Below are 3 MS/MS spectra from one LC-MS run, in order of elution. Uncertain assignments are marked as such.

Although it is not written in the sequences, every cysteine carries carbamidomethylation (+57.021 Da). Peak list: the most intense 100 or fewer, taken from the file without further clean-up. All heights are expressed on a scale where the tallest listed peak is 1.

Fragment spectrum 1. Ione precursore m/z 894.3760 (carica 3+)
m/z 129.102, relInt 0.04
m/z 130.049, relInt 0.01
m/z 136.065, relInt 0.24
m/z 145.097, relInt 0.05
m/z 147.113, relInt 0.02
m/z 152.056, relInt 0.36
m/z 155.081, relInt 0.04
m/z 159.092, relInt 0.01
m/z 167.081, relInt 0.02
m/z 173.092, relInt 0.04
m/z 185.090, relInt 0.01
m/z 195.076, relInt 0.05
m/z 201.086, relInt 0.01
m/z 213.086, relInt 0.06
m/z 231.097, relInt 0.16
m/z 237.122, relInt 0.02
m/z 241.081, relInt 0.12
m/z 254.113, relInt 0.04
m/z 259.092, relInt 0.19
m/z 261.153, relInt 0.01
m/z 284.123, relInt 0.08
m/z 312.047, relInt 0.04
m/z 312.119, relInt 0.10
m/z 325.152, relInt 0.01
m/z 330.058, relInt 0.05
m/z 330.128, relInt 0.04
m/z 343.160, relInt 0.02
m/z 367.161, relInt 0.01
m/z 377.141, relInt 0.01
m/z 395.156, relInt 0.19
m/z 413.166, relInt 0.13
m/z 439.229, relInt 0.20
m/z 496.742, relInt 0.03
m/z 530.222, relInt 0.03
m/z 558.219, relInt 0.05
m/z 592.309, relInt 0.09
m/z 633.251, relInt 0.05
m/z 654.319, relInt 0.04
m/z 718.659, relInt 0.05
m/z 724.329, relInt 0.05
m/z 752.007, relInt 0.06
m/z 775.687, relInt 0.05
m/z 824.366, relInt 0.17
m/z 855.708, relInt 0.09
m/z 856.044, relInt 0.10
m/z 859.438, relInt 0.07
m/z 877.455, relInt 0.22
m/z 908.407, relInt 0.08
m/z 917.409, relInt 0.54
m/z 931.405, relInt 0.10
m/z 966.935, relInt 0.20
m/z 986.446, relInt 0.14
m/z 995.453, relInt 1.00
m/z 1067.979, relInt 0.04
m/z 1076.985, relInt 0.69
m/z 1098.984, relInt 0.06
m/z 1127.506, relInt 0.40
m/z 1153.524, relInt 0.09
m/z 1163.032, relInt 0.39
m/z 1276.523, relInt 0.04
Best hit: EEATYGVWAERDS[+79.9663]DDERPSFGGK
Estimated confidence: 0.99
Protein's organism: Homo sapiens
Fragment annotation: y1-H2O 129.10; internal AT-CO 145.10; y1 147.11; internal AT-H2O 155.08; W immonium 159.09; internal PS-H2O 167.08; internal AT 173.09; internal PS 185.09; internal EA 201.09; a2 231.10; b2-H2O 241.08; b2 259.09; y3 261.15; b3-H2O 312.12; b3 330.13; b4-H2O 413.17; y8++ 439.23; y9++ 496.74; y6 592.31; b6-H2O 633.25; y13-H3PO4++ 724.33; y15-H3PO4++ 824.37; y8-H2O 859.44; y8 877.46; y16-H3PO4++ 917.41; y17-H3PO4++ 966.94; y18-H3PO4++ 995.45; y19-H3PO4++ 1076.99; y20-H3PO4++ 1127.51; y21-H3PO4++ 1163.03; y22++ 1276.52

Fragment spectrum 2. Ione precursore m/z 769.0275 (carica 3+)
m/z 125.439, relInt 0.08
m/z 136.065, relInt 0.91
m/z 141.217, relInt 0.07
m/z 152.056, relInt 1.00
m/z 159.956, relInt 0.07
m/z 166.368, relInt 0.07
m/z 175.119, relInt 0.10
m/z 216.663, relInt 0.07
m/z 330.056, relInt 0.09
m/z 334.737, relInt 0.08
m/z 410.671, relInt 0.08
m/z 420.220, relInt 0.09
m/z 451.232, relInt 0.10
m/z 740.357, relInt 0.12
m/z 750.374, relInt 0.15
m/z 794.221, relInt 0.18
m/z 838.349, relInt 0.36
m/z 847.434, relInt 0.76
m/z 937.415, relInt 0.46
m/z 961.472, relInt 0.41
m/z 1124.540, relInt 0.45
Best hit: SRENLS[+79.9663]AVMLYNPGLEFER
Estimated confidence: 0.50
Lower-ranked matches: S[+79.9663]RENLSAVMLYNPGLEFER (confidence 0.40)
The doubt is over which residue is modified.
Protein's organism: Homo sapiens
Fragment annotation under the best match: y1 175.12; b7-H2O++ 410.67; b8-H3PO4++ 420.22; y3 451.23; b7-H3PO4 740.36; y6 750.37; b7 838.35; y7 847.43; b8 937.42; y8 961.47; y9 1124.54

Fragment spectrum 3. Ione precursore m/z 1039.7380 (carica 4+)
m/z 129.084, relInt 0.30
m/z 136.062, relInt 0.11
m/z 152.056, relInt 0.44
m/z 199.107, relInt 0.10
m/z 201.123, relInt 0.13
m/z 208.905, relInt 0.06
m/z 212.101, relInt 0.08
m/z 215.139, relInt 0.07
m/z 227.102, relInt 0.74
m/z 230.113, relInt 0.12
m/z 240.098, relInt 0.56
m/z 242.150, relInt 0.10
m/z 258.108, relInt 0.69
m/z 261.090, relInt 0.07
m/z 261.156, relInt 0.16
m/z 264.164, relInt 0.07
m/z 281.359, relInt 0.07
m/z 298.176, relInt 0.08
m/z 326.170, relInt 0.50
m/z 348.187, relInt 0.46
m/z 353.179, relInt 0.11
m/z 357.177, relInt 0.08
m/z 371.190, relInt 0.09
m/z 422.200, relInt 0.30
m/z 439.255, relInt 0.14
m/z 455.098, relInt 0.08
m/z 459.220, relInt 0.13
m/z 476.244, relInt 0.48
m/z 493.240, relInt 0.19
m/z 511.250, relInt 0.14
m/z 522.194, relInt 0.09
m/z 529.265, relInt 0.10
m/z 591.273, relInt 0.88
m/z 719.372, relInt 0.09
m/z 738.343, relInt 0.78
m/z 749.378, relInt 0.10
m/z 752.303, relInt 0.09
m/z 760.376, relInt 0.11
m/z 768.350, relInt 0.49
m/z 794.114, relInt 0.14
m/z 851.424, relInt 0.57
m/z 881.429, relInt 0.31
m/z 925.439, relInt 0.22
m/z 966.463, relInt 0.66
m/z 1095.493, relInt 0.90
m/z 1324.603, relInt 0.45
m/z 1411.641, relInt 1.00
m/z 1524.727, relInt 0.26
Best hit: EQLSAQELMESGLQIQKS[+79.9663]PEPEVLSTQEDLFDQSNK
Estimated confidence: 0.50
Lower-ranked matches: EQLSAQELMES[+79.9663]GLQIQKSPEPEVLSTQEDLFDQSNK (confidence 0.20); EQLS[+79.9663]AQELMESGLQIQKSPEPEVLSTQEDLFDQSNK (confidence 0.20)
The doubt is over which residue is modified.
Protein's organism: Homo sapiens
Fragment annotation under the best match: internal PE-CO 199.11; internal LS 201.12; internal PE 227.10; a2 230.11; b2-H2O 240.10; internal QL 242.15; b2 258.11; internal ME 261.09; y2 261.16; internal PEV 326.17; y3 348.19; b3-H2O 353.18; b3 371.19; internal PEVL 439.26; y4-NH3 459.22; y4 476.24; b5-H2O 511.25; internal KS[+79.9663]PE 522.19; b5 529.27; y5 591.27; y6 738.34; b7-H2O 768.35; y7 851.42; b8-H2O 881.43; y16++ 925.44; y8 966.46; y9 1095.49; y11 1324.60; y12 1411.64; y13 1524.73

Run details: This one is from Homo sapiens. Recorded for this sample: material: cancer cell line. Proteins were subjected to digestion with trypsin. The instrument used was Q Exactive Plus.